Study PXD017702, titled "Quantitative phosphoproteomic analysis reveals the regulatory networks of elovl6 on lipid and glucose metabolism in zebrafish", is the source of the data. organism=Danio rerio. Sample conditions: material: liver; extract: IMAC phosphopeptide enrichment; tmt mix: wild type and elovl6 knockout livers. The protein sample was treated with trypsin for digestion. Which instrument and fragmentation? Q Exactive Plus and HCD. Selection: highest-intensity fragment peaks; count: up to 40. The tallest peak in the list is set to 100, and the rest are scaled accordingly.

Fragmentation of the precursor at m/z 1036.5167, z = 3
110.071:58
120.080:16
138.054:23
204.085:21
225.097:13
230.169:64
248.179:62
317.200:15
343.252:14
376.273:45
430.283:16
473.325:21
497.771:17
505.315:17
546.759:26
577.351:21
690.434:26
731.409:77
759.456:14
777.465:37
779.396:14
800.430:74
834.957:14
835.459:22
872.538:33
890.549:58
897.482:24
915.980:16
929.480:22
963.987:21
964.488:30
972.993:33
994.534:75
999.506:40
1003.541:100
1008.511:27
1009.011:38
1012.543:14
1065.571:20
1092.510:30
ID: (+229.16)-SLFLSIPVENFEDHSAPPS(+79.97)PEEK(+229.16)
Probability correct: 0.99
Formula: C132[13C]8H214N29[15N]2O46P
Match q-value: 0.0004
Source protein: mitogen-activated protein kinase kinase kinase (map3k5, E7F2L3)
Protein positions: 1006-1028
Species: Danio rerio
Precursor neutral mass: 3106.528 Da
Order not fixed by the main ion series: P7-H14, P17-S19, P20-E21
Fragment annotation:
110.071:58 <imm H>
120.080:16 <imm F>
138.054:23 <?>
204.085:21 <?>
225.097:13 <internal-HS>
230.169:64 <intact tag>
248.179:62 <?>
317.200:15 <b1>
343.252:14 <?>
376.273:45 <y1>
430.283:16 <b2>
473.325:21 <?>
497.771:17 <y7-H3PO4^2>
505.315:17 <y2>
546.759:26 <y7^2>
577.351:21 <b3>
690.434:26 <b4>
731.409:77 <y4>
759.456:14 <b5-H2O>
777.465:37 <b5>
779.396:14 <?>
800.430:74 <y5-H3PO4>
834.957:14 <?>
835.459:22 <?>
872.538:33 <b6-H2O>
890.549:58 <b6>
897.482:24 <y6-H3PO4>
915.980:16 <?>
929.480:22 <b14^2>
963.987:21 <b15-H2O^2>
964.488:30 <b15-H2O^2 13C>
972.993:33 <b15^2>
994.534:75 <y7-H3PO4>
999.506:40 <b16-H2O^2>
1003.541:100 <?>
1008.511:27 <b16^2>
1009.011:38 <b16^2 13C>
1012.543:14 <?>
1065.571:20 <y8-H3PO4>
1092.510:30 <y7>